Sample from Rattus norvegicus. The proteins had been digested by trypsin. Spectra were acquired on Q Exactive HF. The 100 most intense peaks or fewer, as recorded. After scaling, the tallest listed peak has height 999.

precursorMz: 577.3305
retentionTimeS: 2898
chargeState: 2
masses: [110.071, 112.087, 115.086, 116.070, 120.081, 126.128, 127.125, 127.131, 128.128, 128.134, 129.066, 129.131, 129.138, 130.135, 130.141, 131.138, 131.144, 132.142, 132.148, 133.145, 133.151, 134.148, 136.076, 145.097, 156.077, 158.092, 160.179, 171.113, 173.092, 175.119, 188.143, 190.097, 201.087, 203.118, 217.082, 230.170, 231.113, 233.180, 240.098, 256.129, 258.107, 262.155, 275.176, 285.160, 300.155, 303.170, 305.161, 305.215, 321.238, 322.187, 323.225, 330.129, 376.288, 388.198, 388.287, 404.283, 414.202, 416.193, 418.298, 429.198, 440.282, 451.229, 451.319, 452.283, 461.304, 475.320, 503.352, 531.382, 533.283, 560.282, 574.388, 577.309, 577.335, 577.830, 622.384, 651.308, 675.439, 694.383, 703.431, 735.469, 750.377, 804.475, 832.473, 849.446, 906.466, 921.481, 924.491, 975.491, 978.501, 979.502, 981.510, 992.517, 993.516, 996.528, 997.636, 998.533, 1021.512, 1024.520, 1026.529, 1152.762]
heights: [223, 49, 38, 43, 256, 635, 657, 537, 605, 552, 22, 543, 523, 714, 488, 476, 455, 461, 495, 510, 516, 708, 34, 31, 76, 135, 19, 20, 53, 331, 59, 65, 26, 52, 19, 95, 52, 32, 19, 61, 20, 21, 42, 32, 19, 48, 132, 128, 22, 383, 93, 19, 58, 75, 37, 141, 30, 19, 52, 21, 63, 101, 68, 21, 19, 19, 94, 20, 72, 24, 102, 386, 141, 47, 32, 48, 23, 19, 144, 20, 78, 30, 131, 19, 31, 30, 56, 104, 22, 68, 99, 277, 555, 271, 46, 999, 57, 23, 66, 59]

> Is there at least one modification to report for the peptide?
Yes, it is modified: a TMTpro tag on the N-terminus.

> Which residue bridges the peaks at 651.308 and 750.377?
That is a gap of 99.069, so it matches valine (V) (residue mass 99.068).

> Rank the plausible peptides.
[TMTpro]-VVAEEFR
Posterior probability: 99%

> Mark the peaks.
112.087 is R-NH3 immonium, 120.081 is F immonium, 126.128 is reporter, 127.125 is reporter, 127.131 is reporter, 128.128 is reporter, 128.134 is reporter, 129.131 is reporter, 129.138 is reporter, 130.135 is reporter, 130.141 is reporter, 131.138 is reporter, 131.144 is reporter, 132.142 is reporter, 132.148 is reporter, 133.145 is reporter, 133.151 is reporter, 134.148 is reporter, 158.092 is y1-NH3, 175.119 is y1, 300.155 is int(VAE), 305.161 is y2-NH3, 305.215 is cleaved tag, 322.187 is y2, 330.129 is int(AEE), 376.288 is a1, 404.283 is b1, 429.198 is int(VAEE), 451.229 is y3, 503.352 is b2, 574.388 is b3, 577.335 is prec++, 651.308 is y5, 675.439 is a4, 703.431 is b4, 750.377 is y6, 804.475 is a5, 832.473 is b5

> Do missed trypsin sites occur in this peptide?
The peptide contains none.

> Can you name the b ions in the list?
b1, b2, b3, b4 and b5.

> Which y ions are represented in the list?
y1, y2, y3, y5 and y6.

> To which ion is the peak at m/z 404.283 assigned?
At m/z 404.283: b1, corresponding to the first residue (V), charge 1+.